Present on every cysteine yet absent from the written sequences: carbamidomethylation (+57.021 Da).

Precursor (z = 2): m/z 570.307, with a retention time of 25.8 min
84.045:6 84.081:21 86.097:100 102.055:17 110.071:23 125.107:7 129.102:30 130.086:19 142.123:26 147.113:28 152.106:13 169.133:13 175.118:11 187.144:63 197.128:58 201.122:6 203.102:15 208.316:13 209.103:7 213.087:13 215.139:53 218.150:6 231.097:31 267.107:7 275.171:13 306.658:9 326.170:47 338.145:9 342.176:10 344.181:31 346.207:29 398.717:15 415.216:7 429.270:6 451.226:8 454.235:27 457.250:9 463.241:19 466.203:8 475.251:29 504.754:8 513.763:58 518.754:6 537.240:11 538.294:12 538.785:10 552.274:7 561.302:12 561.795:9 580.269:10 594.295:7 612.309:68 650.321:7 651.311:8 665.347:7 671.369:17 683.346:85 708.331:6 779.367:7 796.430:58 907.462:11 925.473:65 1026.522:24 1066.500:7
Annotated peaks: y1+ +K (147.11) | y2+ +A (218.15) | y3+ +G (275.17) | y4+ +A (346.21) | y5+ +E (475.25) | y6+ +H (612.31) | y6++ (306.66) | y7+ +A (683.35) | y7++ (342.18) | y8+ +L (796.43) | y8++ (398.72) | y9+ +E (925.47) | y9++ (463.24) | y10+ +T (1026.52) | y10++ (513.76) | b2+ +LT (215.14) | b3+ +E (344.18) | y1-H2O+ (129.10) | y1-NH3+ (130.09) | y2-NH3+ (201.12) | y6-H2O+ (594.30) | y9-H2O+ (907.46) | y9-H2O++ (454.24) | y10-H2O++ (504.75) | b2-H2O+ (197.13) | b3-H2O+ (326.17) | a2+ (187.14) | parent-H2O++ (561.30) | parent-NH3++ (561.80) | internal TE-CO (203.10) | internal AH (209.10) | internal TE-H2O (213.09) | internal TE (231.10) | internal HE (267.11) | internal AHE (338.15) | internal TELA (415.22) | internal ELAH (451.23) | imm. E-H2O (84.05) | imm. K-NH3 (84.08) | imm. L/I (86.10) | imm. E (102.06) | imm. H (110.07)
Peptide call: LTELAHEAGAK [0.99]
Mods: none; Chemical formula: C49H82N14O17; Monoisotopic mass: 1138.5982 Da; Intensity explained: 84%; Cleavages seen: 10 of 10; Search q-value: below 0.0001; Source protein: 1-phosphofructokinase (RAM_22920, A0A9R0U9R6); Position in protein: 150-160; Precursor neutral mass: 1138.599 Da

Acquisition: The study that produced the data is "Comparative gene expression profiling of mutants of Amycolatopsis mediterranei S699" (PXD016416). This sample is of Amycolatopsis mediterranei S699 origin. The sample: material: cells. Cleaved with trypsin. The data come from Q Exactive.